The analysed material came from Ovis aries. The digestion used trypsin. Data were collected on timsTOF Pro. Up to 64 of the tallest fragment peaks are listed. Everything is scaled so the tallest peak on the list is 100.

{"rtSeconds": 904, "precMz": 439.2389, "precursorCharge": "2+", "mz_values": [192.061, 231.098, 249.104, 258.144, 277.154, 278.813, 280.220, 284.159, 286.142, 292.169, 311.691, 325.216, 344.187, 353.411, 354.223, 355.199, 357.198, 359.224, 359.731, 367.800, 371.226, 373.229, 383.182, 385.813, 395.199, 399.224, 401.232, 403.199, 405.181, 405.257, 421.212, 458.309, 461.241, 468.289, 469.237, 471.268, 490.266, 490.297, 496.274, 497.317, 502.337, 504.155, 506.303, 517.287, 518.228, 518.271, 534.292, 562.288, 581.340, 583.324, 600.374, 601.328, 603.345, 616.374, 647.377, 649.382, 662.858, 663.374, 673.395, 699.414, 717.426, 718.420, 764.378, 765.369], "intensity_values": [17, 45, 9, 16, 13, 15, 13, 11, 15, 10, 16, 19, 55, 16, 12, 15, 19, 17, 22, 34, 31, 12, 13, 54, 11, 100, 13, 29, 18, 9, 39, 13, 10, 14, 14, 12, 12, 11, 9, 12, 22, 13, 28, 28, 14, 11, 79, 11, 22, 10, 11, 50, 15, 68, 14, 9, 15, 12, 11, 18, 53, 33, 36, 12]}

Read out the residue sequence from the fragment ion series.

Charge 2+ and m/z 439.2389 put the neutral mass of the precursor at 876.463 Da.

For the y series, read from the C-terminus and start from water plus a proton (19.018):
y2 231.098: +212.080 = a gap that could be D + P
y3 344.187: +113.089 = L/I
y5 601.328: +257.141 = a gap that could be E + K, or R + T
y6 764.378: +163.050 = Y
MH+ exceeds the last y ion by 113.09, corresponding to L/I

b series, read from the N-terminus, starting from a proton (1.007):
b2 277.154: +276.147 = a gap that could be L/I + Y
b3 405.257: +128.103 = K
b4 534.292: +129.035 = E
b5 647.377: +113.085 = L/I
Going from the last b ion to the whole peptide (MH+ minus water): 212.08 = a gap that could be D + P

Reading, N- to C-terminus: LYKEL<212.080> (unresolved stretches are given as masses). Any L could be I.

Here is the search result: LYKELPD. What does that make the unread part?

PD accounts for the 212.080 gap (calc. 212.080).
Total: 876.459 Da calculated, 876.463 Da from the precursor.

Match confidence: 0.95
Fragment ions: 231.10 y2+, 277.15 b2+, 344.19 y3+, 403.20 YKE-H2O internal, 405.26 b3+, 421.21 YKE internal, 534.29 b4+, 601.33 y5+, 647.38 b5+, 764.38 y6+